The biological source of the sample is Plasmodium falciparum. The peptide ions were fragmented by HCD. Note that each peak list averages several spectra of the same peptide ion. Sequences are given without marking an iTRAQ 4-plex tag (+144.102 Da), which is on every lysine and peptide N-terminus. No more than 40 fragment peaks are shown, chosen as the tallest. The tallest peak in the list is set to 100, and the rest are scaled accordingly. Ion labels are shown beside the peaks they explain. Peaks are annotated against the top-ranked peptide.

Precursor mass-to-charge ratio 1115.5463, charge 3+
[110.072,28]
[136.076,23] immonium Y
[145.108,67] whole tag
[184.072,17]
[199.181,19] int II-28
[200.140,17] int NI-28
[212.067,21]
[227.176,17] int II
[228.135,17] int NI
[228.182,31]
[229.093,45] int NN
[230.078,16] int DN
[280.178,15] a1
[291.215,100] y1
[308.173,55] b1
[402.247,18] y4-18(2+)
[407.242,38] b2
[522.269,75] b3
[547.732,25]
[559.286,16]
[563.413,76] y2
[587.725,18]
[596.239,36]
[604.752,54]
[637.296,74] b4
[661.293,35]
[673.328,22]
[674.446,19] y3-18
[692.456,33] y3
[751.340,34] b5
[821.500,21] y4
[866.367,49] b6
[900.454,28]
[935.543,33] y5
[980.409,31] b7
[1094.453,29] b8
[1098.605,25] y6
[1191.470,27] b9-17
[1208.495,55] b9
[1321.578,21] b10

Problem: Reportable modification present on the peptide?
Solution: No modifications to list.

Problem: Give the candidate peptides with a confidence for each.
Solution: YVDDNDNNNIIIVDEQNNYNEEKK, probability 99%

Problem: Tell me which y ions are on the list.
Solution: y1, y2, y3, y4, y5 and y6.